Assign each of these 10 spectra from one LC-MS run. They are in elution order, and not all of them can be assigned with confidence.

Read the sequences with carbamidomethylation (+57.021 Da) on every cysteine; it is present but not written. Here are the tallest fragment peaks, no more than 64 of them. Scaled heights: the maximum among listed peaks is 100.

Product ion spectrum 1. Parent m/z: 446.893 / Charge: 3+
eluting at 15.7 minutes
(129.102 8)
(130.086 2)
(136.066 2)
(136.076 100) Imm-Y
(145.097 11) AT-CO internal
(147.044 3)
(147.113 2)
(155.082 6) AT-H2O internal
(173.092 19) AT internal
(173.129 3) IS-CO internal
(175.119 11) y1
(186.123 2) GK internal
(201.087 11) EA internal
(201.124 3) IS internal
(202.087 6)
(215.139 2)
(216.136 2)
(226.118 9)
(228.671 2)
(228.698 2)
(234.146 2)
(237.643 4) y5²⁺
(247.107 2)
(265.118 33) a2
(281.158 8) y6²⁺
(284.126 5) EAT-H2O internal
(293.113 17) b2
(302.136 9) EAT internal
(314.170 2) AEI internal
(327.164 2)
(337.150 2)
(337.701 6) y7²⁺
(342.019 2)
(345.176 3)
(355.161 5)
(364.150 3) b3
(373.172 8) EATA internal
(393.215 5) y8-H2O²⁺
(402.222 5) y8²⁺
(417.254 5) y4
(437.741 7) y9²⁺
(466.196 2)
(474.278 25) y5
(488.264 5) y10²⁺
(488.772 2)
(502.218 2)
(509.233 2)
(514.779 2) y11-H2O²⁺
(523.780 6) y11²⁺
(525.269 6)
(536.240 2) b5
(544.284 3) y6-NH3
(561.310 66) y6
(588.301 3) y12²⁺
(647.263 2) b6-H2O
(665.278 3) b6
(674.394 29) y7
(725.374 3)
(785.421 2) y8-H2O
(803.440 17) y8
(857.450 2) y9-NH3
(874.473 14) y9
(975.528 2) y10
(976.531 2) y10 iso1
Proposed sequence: YEATAEISGGGKR
P(correct): 99%
Backbone bonds with an ion: 10 of 12 | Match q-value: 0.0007 | Neutral mass: 1337.657 Da

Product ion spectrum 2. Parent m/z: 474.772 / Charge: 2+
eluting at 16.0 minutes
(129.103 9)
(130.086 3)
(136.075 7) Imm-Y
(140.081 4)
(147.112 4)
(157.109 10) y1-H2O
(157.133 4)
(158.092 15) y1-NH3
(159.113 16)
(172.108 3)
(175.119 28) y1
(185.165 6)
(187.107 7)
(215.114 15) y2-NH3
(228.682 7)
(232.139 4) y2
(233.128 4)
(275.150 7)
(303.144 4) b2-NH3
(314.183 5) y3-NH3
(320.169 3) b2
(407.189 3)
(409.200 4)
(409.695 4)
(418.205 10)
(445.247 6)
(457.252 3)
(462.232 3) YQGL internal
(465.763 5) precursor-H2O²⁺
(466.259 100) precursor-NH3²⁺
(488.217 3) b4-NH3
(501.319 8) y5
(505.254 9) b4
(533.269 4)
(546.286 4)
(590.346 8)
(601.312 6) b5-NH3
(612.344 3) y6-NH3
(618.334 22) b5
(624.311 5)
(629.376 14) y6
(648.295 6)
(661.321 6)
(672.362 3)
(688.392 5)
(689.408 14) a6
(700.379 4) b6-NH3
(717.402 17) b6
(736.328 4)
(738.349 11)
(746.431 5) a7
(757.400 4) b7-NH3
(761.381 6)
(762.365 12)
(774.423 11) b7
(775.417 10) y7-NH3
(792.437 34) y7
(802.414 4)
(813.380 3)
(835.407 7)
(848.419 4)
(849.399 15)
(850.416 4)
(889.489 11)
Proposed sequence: RYQGLVGR
P(correct): 99%
Backbone bonds with an ion: 7 of 7 | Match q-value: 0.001 | Neutral mass: 947.529 Da

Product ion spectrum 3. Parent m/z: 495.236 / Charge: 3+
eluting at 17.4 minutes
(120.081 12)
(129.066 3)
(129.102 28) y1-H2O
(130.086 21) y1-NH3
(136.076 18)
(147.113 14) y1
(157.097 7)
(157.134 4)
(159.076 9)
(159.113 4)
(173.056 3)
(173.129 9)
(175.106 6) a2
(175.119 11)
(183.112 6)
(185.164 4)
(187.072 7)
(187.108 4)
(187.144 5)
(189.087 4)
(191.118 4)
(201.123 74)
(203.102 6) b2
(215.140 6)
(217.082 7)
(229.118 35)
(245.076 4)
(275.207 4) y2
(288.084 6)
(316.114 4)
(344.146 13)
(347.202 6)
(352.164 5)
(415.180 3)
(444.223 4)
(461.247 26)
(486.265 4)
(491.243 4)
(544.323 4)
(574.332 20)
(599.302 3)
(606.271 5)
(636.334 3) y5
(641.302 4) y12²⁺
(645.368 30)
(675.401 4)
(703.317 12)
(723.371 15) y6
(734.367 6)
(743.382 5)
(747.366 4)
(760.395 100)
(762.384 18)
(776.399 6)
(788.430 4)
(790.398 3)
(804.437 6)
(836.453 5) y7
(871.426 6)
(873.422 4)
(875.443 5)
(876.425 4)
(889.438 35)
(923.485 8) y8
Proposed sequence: TTGDDASLSETMKK
P(correct): 90%
Backbone bonds with an ion: 7 of 13 | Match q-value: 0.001 | Neutral mass: 1482.686 Da

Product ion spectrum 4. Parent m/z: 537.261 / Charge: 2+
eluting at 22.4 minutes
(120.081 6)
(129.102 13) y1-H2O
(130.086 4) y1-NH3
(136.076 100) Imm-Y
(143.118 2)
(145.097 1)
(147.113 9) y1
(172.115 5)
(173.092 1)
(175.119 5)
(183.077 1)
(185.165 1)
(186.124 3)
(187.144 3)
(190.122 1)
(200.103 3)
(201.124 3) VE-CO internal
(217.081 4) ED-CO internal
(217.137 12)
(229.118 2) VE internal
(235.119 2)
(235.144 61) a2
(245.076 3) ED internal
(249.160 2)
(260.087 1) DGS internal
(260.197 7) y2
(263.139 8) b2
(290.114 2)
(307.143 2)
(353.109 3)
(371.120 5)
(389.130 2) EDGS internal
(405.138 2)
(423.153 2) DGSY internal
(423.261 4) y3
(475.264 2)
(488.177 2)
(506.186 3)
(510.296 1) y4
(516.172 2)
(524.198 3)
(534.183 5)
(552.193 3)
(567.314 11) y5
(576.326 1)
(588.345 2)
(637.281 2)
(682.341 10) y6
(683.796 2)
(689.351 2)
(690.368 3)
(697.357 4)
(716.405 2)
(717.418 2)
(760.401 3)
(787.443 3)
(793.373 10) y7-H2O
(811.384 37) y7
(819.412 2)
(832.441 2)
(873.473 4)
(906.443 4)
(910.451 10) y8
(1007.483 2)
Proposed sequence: YVEDGSYIK
P(correct): 50%
Next best: YVEDGSYLK (confidence 50%)
I/L variants: identical fragment masses.
Neutral mass: 1072.507 Da

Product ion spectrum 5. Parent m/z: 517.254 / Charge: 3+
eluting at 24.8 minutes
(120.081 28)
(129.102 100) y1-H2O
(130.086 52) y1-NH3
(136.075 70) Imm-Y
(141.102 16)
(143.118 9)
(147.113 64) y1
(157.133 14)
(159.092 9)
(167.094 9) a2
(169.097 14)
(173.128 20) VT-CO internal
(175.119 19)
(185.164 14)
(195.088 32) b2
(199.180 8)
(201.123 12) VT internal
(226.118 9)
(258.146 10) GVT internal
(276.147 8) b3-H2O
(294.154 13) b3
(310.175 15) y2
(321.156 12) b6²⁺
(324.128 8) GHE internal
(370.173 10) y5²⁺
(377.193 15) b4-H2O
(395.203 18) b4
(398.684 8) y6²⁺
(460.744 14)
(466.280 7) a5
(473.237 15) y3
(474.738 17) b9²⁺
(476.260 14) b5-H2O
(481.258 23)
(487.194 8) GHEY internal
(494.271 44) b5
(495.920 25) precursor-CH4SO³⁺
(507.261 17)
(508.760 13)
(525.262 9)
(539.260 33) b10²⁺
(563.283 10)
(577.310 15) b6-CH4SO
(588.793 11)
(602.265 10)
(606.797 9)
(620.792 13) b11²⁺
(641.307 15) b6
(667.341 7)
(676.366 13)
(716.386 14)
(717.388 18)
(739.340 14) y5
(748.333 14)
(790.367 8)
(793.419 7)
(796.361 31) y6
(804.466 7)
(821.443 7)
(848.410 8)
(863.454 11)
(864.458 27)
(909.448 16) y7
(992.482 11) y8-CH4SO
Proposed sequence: HGVTVM(ox)LGHEYYK
P(correct): 99%
Backbone bonds with an ion: 11 of 12 | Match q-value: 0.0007 | Neutral mass: 1548.740 Da

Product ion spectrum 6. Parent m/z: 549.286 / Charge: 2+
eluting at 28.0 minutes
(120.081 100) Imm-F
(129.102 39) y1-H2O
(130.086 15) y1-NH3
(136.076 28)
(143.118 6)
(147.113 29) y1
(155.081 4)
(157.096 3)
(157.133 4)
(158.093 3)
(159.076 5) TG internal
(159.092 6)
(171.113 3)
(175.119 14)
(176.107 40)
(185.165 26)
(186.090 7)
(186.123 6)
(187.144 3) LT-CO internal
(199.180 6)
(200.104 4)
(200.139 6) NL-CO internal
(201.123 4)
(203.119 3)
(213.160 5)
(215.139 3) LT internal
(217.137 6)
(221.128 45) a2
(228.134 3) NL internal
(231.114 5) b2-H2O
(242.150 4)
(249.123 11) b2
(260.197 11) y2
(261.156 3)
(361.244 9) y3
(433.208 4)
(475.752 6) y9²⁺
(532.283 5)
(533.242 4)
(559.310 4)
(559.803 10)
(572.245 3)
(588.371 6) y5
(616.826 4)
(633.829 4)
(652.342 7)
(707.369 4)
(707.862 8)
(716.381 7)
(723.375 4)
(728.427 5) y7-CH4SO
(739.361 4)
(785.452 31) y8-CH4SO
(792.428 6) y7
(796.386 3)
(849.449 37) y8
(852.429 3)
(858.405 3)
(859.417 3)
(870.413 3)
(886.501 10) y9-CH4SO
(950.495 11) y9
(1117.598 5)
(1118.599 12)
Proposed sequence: FTGGM(ox)NLTLK
P(correct): 99%
Backbone bonds with an ion: 7 of 9 | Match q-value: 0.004 | Neutral mass: 1096.557 Da

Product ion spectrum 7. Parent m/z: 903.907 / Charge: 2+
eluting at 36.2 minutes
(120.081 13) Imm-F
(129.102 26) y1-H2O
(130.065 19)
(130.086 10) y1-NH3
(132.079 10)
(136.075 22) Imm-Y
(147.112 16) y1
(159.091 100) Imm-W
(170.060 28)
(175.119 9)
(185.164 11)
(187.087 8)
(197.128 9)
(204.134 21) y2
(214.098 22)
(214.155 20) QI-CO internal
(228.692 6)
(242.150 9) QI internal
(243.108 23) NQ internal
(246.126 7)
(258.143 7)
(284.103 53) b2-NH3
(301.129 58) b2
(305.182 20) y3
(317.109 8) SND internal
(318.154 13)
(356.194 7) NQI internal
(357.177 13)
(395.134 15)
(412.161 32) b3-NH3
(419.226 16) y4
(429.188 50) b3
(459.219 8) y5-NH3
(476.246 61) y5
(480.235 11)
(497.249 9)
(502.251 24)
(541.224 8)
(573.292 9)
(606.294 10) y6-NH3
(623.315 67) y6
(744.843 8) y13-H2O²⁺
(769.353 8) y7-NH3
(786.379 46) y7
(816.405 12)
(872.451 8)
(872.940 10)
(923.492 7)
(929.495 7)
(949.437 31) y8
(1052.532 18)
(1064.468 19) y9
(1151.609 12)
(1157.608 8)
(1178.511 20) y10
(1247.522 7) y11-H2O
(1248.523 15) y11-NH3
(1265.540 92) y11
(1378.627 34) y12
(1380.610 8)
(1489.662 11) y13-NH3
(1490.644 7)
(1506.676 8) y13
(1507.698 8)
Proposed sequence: WNQISNDYYFGNTGK
P(correct): 99%
Backbone bonds with an ion: 13 of 14 | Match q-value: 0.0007 | Neutral mass: 1805.799 Da

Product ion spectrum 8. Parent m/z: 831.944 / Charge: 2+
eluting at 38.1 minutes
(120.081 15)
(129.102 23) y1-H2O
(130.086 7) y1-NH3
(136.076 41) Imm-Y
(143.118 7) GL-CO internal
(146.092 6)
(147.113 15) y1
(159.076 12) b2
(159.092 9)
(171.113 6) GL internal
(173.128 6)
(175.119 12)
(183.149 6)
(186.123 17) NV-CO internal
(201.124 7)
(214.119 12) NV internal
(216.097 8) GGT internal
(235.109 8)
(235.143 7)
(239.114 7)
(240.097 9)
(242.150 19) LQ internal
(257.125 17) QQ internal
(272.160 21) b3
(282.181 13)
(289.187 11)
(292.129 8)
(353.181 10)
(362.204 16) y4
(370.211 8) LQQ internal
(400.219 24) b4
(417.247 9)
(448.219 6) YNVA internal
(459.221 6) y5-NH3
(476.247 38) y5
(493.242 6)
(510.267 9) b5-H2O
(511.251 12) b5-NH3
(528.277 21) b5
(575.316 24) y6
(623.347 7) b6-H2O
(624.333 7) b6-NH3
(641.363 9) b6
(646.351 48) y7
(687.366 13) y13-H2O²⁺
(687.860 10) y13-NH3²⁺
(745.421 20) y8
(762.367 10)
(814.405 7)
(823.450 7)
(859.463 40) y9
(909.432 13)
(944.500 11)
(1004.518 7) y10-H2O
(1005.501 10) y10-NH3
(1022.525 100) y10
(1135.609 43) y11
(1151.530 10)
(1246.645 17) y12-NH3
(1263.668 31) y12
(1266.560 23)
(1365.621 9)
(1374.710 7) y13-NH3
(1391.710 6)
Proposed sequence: TGLQQIYNVAVNGGTK
P(correct): 99%
Backbone bonds with an ion: 12 of 15 | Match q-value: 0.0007 | Neutral mass: 1661.873 Da

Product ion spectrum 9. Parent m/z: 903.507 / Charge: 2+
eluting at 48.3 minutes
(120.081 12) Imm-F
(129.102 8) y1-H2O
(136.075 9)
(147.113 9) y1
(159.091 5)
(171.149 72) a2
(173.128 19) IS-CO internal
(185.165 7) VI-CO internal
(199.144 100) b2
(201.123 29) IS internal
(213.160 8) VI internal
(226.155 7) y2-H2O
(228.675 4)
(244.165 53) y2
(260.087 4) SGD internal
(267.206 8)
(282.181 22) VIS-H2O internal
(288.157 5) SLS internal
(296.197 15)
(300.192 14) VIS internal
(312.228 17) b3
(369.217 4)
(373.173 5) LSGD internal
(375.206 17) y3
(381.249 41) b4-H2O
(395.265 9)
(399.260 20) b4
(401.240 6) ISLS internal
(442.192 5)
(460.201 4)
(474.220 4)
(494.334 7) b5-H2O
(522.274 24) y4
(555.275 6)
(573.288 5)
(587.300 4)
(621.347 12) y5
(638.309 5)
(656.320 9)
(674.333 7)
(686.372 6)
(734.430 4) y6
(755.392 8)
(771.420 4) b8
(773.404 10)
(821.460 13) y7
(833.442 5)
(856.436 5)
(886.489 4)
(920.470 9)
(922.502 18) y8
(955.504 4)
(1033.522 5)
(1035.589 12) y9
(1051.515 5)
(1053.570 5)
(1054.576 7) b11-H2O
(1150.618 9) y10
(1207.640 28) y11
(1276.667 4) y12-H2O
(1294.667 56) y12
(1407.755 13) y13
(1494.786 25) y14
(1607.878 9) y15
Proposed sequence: VVISLSGDLTSLVFMPK
P(correct): 99%
Backbone bonds with an ion: 15 of 16 | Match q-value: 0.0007 | Neutral mass: 1804.999 Da

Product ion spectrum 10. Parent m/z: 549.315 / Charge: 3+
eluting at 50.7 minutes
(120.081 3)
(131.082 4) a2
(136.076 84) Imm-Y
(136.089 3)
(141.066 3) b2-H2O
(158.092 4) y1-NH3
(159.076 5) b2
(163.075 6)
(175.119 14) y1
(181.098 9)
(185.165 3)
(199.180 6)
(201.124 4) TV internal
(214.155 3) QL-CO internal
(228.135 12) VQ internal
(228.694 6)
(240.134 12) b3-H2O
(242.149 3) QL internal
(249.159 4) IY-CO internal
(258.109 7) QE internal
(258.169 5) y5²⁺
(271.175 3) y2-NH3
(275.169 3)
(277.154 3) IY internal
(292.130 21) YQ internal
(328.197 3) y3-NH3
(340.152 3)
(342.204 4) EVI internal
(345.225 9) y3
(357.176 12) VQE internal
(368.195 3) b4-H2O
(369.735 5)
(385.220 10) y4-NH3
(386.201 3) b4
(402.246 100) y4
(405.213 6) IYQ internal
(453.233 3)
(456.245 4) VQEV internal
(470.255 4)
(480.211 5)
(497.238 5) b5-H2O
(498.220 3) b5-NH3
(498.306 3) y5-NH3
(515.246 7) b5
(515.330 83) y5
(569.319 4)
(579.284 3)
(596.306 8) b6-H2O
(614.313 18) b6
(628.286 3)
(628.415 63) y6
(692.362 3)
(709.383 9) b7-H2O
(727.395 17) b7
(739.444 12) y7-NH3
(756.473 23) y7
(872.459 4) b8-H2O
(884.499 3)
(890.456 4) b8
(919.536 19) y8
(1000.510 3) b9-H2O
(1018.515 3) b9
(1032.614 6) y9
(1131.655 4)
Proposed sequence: GTVQEVIYQLIGGLR
P(correct): 99%
Backbone bonds with an ion: 11 of 14 | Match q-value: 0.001 | Neutral mass: 1644.923 Da

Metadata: Digestion enzyme: trypsin. For these measurements the instrument was Q Exactive HF and fragmentation was done by HCD.